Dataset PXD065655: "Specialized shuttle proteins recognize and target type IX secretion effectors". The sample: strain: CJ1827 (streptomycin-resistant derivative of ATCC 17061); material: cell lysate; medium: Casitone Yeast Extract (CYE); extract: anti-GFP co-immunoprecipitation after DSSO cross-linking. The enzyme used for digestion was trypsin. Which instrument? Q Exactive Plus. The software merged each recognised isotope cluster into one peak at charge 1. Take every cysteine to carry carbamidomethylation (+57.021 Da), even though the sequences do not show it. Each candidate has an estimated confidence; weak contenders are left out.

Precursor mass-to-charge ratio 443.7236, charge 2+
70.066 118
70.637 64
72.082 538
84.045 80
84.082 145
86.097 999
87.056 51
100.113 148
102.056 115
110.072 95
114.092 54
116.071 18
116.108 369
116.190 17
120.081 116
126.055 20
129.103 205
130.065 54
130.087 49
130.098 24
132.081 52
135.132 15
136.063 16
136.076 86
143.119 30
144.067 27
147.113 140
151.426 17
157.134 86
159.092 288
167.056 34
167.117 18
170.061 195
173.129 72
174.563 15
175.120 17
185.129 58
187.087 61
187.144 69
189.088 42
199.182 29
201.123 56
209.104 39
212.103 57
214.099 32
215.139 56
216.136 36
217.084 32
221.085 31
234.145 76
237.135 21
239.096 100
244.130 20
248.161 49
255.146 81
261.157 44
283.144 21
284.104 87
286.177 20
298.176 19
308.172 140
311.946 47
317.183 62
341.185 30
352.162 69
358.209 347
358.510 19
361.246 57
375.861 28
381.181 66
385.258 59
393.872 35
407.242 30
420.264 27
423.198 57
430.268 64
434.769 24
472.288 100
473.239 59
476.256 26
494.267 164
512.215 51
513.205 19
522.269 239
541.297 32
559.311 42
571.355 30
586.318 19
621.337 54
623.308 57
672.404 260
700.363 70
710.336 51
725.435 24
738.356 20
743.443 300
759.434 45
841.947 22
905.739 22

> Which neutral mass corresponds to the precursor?
It comes to 885.433 Da, via (m/z − 1.00728) × 2.

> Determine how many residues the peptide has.
7 amino acid residues.

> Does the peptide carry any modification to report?
No reportable modification.

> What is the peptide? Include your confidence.
1. WNIDPNK | 0.99

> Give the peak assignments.
70.066 (imm(P)), 84.082 (imm(K-NH3)), 86.097 (imm(L/I)), 87.056 (imm(N)), 129.103 (y1-H2O+), 130.087 (y1-NH3+), 147.113 (y1+), 159.092 (imm(W)), 244.130 (y2-NH3+), 261.157 (y2+), 284.104 (b2-NH3+), 341.185 (y3-NH3+), 358.209 (y3+), 473.239 (y4+), 512.215 (b4-NH3+), 586.318 (y5+), 700.363 (y6+)

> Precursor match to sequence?
The error is -2.1 ppm, given a calculated m/z of 443.7245.

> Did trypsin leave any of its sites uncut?
There are none.

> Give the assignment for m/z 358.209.
The signal at m/z 358.209 is annotated y3+: the last 3 residues (PNK), charge 1+.